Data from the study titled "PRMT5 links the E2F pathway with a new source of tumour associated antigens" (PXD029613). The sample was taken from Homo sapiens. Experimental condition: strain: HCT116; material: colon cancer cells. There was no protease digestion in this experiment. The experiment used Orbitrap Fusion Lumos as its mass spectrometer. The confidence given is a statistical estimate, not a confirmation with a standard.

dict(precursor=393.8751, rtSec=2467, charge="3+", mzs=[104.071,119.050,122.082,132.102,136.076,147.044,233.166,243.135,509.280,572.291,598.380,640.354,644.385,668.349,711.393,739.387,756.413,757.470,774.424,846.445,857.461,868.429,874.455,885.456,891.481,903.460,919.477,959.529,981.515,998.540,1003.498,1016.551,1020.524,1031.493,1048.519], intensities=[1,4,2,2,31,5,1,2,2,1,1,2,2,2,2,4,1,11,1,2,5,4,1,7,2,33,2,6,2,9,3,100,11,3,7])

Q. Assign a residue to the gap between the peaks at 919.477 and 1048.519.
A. The spacing of 129.042 matches glutamate (E), whose residue mass is 129.043.

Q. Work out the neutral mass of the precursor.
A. 1178.603 Da, the result of (m/z minus 1.00728) times 3.

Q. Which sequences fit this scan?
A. YGSDRRLAEL (high, 98%)

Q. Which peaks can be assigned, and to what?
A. 132.102 = y1, 757.470 = y6, 959.529 = y8, 1016.551 = y9, 919.477 = b8, 1048.519 = b9, 243.135 = y2-H2O, 998.540 = y9-H2O, 1031.493 = b9-NH3, 891.481 = a8, 1020.524 = a9, 136.076 = immonium Y